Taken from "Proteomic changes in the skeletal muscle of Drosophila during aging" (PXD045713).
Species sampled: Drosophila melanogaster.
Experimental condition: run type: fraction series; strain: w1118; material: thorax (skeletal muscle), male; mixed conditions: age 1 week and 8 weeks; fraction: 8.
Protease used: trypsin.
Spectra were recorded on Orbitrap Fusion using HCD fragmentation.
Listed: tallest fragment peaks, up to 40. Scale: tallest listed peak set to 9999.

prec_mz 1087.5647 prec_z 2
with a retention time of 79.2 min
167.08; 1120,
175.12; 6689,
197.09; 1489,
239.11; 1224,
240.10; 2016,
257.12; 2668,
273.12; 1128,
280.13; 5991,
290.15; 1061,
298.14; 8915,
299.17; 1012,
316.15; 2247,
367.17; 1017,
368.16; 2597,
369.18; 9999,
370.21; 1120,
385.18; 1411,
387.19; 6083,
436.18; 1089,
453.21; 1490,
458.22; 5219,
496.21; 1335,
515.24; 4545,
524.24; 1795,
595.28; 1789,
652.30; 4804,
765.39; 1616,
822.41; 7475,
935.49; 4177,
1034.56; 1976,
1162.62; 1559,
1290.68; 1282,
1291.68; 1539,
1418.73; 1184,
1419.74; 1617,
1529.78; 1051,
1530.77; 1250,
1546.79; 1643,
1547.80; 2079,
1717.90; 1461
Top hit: (ac)-ATTAAGIQQQQVIGLGAAYDR
Confidence in the match: 99%
PTMs: acetylation on the N-terminus
Calculated monoisotopic mass: 2173.1127 Da
Mass error: +1.0 ppm
Intensity explained: 85%
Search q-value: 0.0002
Order not shown by the fragments: A1-T3
Peak identities:
b4-H2O	369.18
b3-H2O	298.14
y8	822.41
y1	175.12
b4	387.19
b5	458.22
y6	652.30
b6	515.24
y9	935.49
internal QQ	257.12
b3	316.15
y14 isotope	1547.80
y10	1034.56
y4	524.24
y5	595.28
y14	1546.79
y13 isotope	1419.74
y7	765.39
y11	1162.62
y12 isotope	1291.68
y3	453.21
b2-H2O	197.09
internal QQQ	385.18
y12	1290.68
y14-NH3 isotope	1530.77
y13	1418.73
y2-NH3	273.12
internal IQQ	370.21
y3-NH3	436.18
y2	290.15
y14-NH3	1529.78
internal GIQ	299.17